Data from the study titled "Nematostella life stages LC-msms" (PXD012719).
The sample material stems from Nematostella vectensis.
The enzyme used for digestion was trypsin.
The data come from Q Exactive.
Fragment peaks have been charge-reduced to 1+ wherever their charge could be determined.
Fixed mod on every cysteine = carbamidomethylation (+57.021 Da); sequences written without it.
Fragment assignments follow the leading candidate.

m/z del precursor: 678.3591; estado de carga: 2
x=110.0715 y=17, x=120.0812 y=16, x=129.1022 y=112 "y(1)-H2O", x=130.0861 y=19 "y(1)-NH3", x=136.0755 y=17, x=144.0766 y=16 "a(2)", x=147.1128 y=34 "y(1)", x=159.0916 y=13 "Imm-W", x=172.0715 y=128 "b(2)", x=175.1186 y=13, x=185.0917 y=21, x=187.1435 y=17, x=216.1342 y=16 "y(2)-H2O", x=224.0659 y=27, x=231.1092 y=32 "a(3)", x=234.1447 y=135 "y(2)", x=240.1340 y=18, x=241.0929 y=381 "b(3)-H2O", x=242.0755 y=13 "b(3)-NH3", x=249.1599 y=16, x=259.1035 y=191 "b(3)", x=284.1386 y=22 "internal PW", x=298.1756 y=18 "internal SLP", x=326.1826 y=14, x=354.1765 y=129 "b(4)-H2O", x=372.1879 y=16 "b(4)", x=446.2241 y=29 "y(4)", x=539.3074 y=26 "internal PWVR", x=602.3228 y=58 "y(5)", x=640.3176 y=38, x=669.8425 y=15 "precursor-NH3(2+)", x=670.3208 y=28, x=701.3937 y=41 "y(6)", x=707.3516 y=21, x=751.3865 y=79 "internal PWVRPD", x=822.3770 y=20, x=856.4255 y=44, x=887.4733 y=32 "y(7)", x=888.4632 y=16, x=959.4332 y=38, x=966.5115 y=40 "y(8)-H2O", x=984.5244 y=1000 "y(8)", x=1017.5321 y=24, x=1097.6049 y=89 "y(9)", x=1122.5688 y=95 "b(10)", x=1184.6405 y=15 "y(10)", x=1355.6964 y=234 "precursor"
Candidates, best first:
1) NGSLPWVRPDSK | 0.99
Modifications: none
Elemental formula: C60H94N18O18
Theoretical neutral mass: 1354.6993 Da
Backbone bonds with an ion: 9 of 11
Protein's organism: Nematostella vectensis
Precursor neutral mass: 1354.704 Da
Order not shown by the fragments: N1-G2, P9-D10